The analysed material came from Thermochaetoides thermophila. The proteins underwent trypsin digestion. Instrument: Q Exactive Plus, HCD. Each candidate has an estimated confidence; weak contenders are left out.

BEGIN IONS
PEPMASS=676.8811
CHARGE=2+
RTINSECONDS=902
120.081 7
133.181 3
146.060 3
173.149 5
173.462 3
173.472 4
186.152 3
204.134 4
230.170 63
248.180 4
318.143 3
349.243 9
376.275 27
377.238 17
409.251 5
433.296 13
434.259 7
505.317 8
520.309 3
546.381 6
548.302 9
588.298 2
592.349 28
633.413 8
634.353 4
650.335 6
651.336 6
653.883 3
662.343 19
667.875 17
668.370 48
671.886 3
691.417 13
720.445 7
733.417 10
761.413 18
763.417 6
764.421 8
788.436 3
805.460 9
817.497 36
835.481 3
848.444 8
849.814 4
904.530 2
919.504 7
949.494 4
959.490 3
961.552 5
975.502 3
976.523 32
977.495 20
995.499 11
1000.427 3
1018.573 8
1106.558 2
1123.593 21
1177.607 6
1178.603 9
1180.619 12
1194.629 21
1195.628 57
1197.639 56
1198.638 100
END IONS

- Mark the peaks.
  imm. F: 120.081
intact tag: 230.170
a1: 349.243
y1: 376.275
b1: 377.238
b2: 434.259
y2: 505.317
a3: 520.309
b3: 548.302
y3: 592.349
a4: 634.353
b4: 662.343
prec-H2O++: 667.875
prec-NH3++: 668.370
y4: 691.417
a5: 733.417
b5: 761.413
y5-NH3: 788.436
y5: 805.460
b6: 848.444
y6: 919.504
a7: 949.494
y7: 976.523
b7: 977.495

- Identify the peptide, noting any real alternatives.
  (+229.16)-FGNNVSEK(+229.16) (confidence 99%)

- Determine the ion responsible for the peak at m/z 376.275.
  The ion observed at m/z 376.275 is y1. It represents the last residue (K), charge 1+.

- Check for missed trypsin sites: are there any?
  None were missed.

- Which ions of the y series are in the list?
  y1, y2, y3, y4, y5, y6 and y7.

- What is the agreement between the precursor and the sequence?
  Referenced to the computed m/z of 676.8824, the error is -1.9 ppm.